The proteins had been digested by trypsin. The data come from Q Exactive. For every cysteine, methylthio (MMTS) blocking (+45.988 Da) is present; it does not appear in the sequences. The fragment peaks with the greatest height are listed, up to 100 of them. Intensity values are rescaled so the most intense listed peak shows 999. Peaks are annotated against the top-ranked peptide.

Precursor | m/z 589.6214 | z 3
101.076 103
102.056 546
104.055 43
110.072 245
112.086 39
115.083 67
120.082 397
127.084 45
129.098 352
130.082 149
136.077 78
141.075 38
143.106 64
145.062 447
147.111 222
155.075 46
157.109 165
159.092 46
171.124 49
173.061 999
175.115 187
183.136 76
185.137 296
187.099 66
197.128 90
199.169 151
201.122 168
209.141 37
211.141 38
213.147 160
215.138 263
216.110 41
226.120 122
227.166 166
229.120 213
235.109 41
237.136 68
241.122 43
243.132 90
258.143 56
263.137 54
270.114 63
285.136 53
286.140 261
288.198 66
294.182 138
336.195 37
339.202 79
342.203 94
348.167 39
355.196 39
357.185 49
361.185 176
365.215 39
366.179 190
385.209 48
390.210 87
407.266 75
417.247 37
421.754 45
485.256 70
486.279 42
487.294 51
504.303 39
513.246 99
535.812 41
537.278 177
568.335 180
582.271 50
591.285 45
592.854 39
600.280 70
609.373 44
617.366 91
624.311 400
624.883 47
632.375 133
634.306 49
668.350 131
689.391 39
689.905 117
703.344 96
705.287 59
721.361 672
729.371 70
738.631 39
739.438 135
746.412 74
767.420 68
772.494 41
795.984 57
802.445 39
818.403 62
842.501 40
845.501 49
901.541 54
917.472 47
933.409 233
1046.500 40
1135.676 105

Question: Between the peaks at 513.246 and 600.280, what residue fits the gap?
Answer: They sit 87.034 apart, and that matches serine (S) (residue mass 87.032).

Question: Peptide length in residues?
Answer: A total of 15 residues.

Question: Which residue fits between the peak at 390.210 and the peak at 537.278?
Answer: The spacing of 147.068 matches phenylalanine (F), whose residue mass is 147.068.

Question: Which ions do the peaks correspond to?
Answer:
- 390.210: y3
- 537.278: y4
- 624.311: y5
- 721.361: y6
- 361.185: y6^2
- 229.120: b2
- 366.179: b3
- 513.246: b4
- 600.280: b5
- 933.409: b8
- 1046.500: b9
- 157.109: y1-H2O
- 187.099: y3-NH3^2
- 703.344: y6-H2O
- 348.167: b3-H2O
- 582.271: b5-H2O
- 201.122: a2
- 110.072: immonium H
- 112.086: immonium R-NH3
- 120.082: immonium F

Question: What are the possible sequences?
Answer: LDHFSFADLPSFSQR
Certainty: almost certain, 99%

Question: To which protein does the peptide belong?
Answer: Lysosomal pro-X carboxypeptidase (KY290_026397, A0ABQ7UYD1), residues 61 to 75 (not unique: other genes encoding it, 1).

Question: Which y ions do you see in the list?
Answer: y3, y4, y5 and y6.